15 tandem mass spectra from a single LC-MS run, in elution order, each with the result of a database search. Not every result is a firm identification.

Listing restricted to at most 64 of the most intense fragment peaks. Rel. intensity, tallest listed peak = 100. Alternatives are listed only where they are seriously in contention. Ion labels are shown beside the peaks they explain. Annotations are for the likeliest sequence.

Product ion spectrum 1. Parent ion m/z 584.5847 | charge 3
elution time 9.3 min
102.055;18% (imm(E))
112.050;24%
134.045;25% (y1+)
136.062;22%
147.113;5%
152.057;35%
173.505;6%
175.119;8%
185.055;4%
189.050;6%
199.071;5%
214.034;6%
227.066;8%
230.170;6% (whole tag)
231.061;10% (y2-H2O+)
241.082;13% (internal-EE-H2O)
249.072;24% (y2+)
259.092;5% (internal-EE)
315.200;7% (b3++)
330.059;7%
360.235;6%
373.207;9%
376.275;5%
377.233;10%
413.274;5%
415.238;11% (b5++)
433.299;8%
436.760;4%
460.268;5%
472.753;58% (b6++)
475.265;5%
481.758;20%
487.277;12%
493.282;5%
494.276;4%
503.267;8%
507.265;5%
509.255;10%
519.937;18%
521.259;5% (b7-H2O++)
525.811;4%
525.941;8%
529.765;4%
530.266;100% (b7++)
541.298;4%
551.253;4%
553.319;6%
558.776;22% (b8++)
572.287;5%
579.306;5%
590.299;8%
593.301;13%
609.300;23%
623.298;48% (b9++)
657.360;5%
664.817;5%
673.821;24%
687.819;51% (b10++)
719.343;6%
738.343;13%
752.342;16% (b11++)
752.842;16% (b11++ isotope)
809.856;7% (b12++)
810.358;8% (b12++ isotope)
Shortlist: {"[TMT6plex]-KRDAEDDGEEEDD": 0.85, "K[TMT6plex]RDAEDDGEEEDD": 0.10}
Calculated monoisotopic mass: 1750.7332 Da
Mass error: -0.6 ppm
Share of listed intensity explained: 52%
Bonds covered: 9 of 12
Organism: Homo sapiens

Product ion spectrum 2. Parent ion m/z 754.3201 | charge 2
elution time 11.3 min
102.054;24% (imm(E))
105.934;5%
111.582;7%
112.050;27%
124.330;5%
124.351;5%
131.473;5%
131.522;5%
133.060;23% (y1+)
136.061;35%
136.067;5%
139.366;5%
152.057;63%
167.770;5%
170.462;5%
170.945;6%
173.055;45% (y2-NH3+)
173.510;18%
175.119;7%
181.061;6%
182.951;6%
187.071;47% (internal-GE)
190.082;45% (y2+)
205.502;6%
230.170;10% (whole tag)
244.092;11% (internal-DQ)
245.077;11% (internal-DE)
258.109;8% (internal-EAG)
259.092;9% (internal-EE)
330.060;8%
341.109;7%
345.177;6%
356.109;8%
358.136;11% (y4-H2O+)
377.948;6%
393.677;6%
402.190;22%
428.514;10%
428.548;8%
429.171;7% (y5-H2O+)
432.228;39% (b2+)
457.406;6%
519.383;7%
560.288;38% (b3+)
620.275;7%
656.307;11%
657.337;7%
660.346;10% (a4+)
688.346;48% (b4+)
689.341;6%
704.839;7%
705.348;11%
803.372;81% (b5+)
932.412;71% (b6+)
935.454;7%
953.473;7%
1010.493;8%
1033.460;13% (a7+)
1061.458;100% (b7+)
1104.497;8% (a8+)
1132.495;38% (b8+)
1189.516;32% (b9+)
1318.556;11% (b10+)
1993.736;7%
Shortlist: {"[TMT6plex]-SDQQDEEAGEGN": 0.99}
Calculated monoisotopic mass: 1506.6273 Da
Mass error: -1.1 ppm
Share of listed intensity explained: 65%
Bonds covered: 10 of 11
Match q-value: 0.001
Organism: Homo sapiens
Termini: one end was not made by the enzyme

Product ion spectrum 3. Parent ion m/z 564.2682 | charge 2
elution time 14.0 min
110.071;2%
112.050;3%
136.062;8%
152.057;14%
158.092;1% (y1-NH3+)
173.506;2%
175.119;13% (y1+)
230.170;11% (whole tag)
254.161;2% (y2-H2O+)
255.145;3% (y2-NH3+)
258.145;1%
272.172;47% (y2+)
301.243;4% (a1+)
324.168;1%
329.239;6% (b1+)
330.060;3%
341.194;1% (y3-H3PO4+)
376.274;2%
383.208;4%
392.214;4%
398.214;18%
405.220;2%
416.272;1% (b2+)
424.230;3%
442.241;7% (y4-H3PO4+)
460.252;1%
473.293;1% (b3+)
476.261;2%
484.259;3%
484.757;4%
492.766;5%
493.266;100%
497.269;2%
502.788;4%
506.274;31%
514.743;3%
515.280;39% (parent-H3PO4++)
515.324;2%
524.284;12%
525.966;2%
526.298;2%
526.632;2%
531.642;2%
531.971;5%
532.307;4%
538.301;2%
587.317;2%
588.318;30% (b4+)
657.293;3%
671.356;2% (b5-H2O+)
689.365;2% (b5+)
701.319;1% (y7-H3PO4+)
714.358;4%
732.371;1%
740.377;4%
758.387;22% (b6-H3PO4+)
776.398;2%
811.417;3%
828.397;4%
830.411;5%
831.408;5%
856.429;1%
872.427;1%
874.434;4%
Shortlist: {"[TMT6plex]-VSGDTS[Phospho]PR": 0.99}
Calculated monoisotopic mass: 1126.5223 Da
Mass error: -0.4 ppm
Share of listed intensity explained: 40%
Bonds covered: 7 of 7
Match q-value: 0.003
Organism: Homo sapiens
Termini: one end was not made by the enzyme

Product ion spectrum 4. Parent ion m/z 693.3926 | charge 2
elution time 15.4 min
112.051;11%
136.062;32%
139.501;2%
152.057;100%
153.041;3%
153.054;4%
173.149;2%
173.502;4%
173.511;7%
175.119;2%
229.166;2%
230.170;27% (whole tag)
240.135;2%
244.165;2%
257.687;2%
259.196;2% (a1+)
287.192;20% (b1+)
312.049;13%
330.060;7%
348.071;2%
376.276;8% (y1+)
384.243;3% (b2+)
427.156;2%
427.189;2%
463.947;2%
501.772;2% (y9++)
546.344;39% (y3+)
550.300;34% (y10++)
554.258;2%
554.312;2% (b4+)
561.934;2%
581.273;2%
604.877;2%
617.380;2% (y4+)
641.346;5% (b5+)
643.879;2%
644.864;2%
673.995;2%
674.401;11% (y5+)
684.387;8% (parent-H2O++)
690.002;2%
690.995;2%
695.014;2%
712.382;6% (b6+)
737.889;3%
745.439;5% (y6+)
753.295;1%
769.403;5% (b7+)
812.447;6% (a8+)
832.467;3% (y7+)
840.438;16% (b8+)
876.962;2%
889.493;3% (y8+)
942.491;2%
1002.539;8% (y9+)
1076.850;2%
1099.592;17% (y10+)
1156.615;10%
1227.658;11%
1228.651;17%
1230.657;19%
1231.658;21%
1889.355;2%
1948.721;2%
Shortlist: {"[TMT6plex]-GPP[Oxidation]GSAGAP[Oxidation]GK[TMT6plex]": 0.75, "other": 0.25}

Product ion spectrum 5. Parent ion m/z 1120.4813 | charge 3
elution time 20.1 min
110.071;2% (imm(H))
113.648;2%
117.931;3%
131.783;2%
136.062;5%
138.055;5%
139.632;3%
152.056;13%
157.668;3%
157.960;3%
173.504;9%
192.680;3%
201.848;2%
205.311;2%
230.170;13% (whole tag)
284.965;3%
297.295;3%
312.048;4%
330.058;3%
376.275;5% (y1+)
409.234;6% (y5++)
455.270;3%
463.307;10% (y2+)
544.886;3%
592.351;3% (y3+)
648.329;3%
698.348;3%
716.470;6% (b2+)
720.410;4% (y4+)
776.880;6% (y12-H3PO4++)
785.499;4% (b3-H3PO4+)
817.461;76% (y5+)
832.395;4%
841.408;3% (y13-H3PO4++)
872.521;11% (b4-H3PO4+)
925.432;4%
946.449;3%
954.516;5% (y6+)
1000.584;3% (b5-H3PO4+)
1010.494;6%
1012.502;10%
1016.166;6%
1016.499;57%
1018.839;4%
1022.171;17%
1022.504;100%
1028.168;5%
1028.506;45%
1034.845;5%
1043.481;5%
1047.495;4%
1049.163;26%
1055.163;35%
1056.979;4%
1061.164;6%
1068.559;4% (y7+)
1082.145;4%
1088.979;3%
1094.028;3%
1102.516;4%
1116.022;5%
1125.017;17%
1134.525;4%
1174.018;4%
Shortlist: {"[TMT6plex]-EK[TMT6plex]S[Phospho]SQES[Phospho]GEETGS[Phospho]QENHPQESK[TMT6plex]": 0.35, "[TMT6plex]-EK[TMT6plex]SS[Phospho]QES[Phospho]GEETGS[Phospho]QENHPQESK[TMT6plex]": 0.25, "[TMT6plex]-EK[TMT6plex]S[Phospho]SQES[Phospho]GEET[Phospho]GSQENHPQESK[TMT6plex]": 0.15, "[TMT6plex]-EK[TMT6plex]SS[Phospho]QES[Phospho]GEET[Phospho]GSQENHPQESK[TMT6plex]": 0.15}
Organism: Homo sapiens

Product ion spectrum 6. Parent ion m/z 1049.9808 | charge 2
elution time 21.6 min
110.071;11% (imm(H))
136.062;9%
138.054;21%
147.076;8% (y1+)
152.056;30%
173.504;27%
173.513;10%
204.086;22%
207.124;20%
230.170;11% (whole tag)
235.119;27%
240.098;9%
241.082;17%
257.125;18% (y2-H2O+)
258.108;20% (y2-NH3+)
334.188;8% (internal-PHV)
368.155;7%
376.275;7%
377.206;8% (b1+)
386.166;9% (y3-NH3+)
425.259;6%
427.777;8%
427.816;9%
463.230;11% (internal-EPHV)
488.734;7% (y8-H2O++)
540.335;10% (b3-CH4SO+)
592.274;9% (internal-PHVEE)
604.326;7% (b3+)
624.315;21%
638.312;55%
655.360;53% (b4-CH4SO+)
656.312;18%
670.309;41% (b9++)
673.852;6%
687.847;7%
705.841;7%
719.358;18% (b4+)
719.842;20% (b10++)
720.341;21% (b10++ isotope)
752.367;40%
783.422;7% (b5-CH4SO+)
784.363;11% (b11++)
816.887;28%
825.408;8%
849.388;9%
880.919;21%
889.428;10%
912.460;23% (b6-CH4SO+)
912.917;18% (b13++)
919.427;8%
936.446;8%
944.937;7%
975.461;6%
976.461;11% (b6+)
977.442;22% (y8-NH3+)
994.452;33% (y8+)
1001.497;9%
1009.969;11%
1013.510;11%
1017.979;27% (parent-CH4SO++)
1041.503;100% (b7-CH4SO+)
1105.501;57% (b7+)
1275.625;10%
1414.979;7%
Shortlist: {"[TMT6plex]-M[Oxidation]QVDQEEPHVEEQQQ": 0.99}
Calculated monoisotopic mass: 2097.9476 Da
Mass error: -0.3 ppm
Share of listed intensity explained: 53%
Bonds covered: 10 of 14
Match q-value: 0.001
Organism: Homo sapiens
Termini: one end was not made by the enzyme

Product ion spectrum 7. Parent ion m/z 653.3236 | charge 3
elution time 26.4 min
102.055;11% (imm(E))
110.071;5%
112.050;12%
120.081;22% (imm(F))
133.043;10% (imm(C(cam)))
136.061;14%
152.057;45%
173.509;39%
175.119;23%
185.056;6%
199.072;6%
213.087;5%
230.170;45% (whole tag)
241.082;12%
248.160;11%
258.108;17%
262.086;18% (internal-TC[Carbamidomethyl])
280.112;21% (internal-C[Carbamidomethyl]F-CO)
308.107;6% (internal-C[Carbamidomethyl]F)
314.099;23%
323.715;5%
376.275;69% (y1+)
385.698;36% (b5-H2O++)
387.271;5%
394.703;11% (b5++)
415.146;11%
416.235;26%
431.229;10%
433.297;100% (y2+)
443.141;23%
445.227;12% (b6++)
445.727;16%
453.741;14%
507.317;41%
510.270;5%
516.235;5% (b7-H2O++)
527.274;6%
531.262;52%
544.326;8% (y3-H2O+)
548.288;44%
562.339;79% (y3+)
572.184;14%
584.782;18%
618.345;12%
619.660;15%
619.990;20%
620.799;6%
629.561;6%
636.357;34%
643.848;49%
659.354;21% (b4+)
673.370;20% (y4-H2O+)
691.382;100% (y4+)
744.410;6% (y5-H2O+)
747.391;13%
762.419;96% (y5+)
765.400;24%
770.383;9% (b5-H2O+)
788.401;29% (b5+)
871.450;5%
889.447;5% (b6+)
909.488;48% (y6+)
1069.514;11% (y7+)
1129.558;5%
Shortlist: {"ADDK[TMT6plex]ETC[Carbamidomethyl]FAEEGK[TMT6plex]": 0.99}
Calculated monoisotopic mass: 1956.9505 Da
Mass error: -0.8 ppm
Share of listed intensity explained: 53%
Bonds covered: 9 of 12
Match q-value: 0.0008
Organism: Homo sapiens

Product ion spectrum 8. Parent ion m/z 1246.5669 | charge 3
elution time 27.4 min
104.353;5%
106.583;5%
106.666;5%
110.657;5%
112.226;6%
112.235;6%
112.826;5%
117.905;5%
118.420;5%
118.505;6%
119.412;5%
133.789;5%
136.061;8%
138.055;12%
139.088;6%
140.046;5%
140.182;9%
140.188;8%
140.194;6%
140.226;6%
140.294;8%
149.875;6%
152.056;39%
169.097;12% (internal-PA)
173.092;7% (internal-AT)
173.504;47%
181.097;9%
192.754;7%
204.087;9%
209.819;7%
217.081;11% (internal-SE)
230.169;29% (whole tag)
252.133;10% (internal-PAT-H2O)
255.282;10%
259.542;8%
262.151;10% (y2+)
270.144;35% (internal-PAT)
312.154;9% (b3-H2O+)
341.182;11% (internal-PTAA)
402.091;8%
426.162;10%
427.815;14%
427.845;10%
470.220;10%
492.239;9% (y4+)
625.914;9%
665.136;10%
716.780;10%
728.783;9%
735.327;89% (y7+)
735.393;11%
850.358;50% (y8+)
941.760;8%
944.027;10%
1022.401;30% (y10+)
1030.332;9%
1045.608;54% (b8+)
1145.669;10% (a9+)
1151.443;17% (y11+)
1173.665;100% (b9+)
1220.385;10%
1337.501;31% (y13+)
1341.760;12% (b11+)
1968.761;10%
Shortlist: {"LSESSALK[TMT6plex]QPATPTAAESSEGEGEEGDDGGETESR": 0.90}
Calculated monoisotopic mass: 3736.6874 Da
Mass error: -2.3 ppm
Share of listed intensity explained: 56%
Bonds covered: 10 of 34
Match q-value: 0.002
Organism: Homo sapiens

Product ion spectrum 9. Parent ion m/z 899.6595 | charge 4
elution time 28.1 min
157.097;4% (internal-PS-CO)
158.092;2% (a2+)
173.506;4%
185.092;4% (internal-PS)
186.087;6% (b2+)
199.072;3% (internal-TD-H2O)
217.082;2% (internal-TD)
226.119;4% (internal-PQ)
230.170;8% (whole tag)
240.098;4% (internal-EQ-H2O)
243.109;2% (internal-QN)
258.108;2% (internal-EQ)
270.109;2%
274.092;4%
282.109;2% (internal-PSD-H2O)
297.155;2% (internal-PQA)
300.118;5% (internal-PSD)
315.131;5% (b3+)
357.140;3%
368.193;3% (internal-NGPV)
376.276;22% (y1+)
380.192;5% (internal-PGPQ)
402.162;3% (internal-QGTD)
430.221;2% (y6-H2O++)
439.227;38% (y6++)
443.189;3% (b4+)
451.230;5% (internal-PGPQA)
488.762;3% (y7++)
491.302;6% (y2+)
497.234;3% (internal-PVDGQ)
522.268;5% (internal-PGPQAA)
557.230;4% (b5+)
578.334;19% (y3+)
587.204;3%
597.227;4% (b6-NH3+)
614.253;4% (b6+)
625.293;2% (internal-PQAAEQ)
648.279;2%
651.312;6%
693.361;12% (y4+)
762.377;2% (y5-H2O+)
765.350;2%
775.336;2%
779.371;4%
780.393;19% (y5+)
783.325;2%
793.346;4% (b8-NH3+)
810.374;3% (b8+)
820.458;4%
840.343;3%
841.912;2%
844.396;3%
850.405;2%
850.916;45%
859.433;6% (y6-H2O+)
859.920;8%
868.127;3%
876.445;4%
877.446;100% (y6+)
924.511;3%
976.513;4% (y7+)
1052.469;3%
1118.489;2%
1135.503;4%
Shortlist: {"NAEQNGPVDGQGDNPGPQAAEQGTDTAVPSDSDK[TMT6plex]": 0.90}
Calculated monoisotopic mass: 3594.6145 Da
Mass error: -1.6 ppm
Share of listed intensity explained: 74%
Bonds covered: 13 of 33
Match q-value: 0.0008
Organism: Homo sapiens

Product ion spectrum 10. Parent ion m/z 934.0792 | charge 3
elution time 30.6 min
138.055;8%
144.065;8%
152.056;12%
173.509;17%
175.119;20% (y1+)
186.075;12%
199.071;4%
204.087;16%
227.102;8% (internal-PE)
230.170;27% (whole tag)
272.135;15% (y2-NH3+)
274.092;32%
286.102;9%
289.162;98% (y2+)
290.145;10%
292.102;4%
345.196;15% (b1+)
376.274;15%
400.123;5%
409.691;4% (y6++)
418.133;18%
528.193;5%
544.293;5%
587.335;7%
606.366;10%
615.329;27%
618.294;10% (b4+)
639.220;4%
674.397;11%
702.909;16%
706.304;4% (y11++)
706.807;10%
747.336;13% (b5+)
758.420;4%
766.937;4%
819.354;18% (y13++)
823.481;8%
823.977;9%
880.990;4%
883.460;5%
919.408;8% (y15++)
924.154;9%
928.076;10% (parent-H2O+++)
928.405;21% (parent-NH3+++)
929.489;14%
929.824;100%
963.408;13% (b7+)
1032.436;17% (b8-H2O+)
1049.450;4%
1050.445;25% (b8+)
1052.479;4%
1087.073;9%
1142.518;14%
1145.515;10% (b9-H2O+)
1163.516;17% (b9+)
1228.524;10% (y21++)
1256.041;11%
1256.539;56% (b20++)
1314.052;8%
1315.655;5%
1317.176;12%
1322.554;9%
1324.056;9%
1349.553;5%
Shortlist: {"[TMT6plex]-DSGQ[Deamidated]ESESIPEYTAEEEREDNR": 0.85, "other": 0.15}
Calculated monoisotopic mass: 2799.2158 Da
Mass error: -0.0 ppm
Share of listed intensity explained: 45%
Bonds covered: 10 of 21
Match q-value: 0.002
Organism: Homo sapiens

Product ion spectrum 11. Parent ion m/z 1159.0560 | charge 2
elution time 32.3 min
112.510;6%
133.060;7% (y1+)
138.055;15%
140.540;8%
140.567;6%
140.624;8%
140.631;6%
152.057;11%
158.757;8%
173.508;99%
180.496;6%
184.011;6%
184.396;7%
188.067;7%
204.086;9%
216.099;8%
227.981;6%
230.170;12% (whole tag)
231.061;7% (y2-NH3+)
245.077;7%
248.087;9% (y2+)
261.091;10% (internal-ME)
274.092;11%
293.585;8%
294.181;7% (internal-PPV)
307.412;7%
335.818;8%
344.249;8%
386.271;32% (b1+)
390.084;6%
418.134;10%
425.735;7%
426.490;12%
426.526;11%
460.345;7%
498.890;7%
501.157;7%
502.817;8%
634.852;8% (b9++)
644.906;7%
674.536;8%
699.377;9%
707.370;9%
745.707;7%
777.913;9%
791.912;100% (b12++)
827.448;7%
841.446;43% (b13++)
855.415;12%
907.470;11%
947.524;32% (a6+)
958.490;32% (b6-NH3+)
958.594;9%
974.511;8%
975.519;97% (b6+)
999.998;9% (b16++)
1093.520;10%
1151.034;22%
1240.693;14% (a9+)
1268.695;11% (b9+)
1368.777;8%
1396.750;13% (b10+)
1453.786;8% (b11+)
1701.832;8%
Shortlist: {"[TMT6plex]-RPQYSNPPVQGEVMEGADN": 0.99}
Calculated monoisotopic mass: 2316.1007 Da
Mass error: -1.4 ppm
Share of listed intensity explained: 48%
Bonds covered: 10 of 18
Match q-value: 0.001
Organism: Homo sapiens
Termini: one end was not made by the enzyme

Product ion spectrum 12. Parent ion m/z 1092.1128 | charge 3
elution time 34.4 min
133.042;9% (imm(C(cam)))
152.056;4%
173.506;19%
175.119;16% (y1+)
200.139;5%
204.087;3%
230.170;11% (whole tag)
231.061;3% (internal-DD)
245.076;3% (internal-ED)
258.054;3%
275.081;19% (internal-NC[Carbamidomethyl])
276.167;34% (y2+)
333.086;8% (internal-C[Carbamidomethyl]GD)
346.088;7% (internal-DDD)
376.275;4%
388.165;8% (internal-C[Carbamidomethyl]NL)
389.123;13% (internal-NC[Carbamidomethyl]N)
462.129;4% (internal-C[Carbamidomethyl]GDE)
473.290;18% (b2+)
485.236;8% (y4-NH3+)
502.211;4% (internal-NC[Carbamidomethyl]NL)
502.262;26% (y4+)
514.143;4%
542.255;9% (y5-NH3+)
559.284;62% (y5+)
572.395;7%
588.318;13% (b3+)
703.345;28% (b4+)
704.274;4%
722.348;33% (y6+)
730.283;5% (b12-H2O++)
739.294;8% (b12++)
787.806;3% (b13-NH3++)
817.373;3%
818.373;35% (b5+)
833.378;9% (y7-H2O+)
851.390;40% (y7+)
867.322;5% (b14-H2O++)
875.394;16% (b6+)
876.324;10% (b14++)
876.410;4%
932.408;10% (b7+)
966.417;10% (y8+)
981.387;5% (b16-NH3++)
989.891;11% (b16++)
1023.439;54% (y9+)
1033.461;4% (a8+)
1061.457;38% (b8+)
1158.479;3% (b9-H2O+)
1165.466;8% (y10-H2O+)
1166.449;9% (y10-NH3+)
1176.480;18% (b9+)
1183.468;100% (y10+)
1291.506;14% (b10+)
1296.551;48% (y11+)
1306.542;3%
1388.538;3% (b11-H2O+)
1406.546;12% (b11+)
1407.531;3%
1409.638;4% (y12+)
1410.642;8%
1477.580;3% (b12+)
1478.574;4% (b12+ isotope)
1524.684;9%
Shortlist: {"DK[TMT6plex]DDDGGEDDDANC[Carbamidomethyl]NLIC[Carbamidomethyl]GDEYGPETR": 0.98}
Calculated monoisotopic mass: 3273.3149 Da
Mass error: +0.5 ppm
Share of listed intensity explained: 91%
Bonds covered: 23 of 26
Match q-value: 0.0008
Organism: Homo sapiens

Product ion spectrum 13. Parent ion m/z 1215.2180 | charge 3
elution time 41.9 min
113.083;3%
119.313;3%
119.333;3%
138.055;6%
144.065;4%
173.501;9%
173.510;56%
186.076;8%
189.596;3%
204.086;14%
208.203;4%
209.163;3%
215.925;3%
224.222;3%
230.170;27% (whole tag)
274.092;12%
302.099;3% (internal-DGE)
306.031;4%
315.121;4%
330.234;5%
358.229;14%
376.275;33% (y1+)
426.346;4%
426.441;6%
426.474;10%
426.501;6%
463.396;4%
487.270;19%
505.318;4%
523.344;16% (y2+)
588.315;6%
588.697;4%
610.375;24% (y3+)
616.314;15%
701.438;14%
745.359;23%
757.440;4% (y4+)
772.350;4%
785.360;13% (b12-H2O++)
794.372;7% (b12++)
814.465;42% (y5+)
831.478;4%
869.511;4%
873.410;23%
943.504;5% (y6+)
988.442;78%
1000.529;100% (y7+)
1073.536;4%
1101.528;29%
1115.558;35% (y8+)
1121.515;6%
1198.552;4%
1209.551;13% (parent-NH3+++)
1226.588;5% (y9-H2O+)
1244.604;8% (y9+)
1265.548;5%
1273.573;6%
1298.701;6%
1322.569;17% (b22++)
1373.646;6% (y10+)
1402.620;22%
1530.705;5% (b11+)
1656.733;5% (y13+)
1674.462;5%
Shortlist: {"QEEEQDLDGEK[TMT6plex]GPSSEGPEEEDGEGFSFK[TMT6plex]": 0.90}
Calculated monoisotopic mass: 3642.6375 Da
Mass error: -1.5 ppm
Share of listed intensity explained: 44%
Bonds covered: 13 of 28
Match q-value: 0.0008
Organism: Homo sapiens

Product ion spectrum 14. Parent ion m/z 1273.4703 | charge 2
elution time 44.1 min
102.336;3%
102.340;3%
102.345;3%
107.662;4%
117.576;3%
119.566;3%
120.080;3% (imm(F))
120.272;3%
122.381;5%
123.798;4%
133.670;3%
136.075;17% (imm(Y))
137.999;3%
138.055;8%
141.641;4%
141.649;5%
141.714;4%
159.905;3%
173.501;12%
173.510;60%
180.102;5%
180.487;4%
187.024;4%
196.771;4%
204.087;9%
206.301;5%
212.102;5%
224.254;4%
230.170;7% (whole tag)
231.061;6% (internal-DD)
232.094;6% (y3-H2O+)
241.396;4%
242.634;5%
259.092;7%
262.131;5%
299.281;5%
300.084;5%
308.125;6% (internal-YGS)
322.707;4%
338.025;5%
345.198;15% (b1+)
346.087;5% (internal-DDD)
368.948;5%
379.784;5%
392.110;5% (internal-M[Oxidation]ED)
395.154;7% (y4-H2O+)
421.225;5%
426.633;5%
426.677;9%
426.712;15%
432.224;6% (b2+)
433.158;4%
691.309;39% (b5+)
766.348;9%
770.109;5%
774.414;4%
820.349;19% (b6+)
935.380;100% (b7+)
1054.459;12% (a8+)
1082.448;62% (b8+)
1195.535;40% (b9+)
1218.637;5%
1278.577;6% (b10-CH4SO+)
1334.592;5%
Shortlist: {"[TMT6plex]-DSGSDEDFLM[Oxidation]EDDDDSDYGSS": 0.90}
Calculated monoisotopic mass: 2544.9285 Da
Mass error: -1.0 ppm
Share of listed intensity explained: 55%
Bonds covered: 7 of 20
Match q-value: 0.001
Organism: Homo sapiens
Termini: one end was not made by the enzyme

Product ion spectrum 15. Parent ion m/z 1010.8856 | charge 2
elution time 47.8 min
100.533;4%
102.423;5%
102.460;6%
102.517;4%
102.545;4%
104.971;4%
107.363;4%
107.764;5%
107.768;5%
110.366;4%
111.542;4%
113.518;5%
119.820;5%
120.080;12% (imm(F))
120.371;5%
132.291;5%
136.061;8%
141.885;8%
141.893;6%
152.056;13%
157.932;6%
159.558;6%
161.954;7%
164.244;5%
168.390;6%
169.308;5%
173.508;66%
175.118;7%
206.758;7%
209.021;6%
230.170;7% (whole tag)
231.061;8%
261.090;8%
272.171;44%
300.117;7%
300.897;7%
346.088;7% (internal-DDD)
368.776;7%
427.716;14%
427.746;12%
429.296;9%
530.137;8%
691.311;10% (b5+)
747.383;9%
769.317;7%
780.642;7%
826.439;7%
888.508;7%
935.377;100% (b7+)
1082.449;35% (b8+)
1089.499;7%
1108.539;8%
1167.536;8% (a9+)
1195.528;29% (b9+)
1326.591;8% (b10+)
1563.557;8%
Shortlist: {"[TMT6plex]-DSGSDEDFLMEDDDDS": 0.60, "other": 0.40}

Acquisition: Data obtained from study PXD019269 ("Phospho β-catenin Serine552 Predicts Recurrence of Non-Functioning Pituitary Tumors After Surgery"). Organism: Homo sapiens. Sample details: material: pituitary tumour tissue; clinical group: non-functioning pituitary tumour; extract: TiO2 phosphopeptide enrichment; tmt channels: non-invasive/non-recurrent (126), invasive (127, 129), recurrent (130); fraction: bRPLC fraction 6. Proteins were subjected to digestion with trypsin. Tandem mass spectra were obtained on LTQ Orbitrap by means of HCD fragmentation.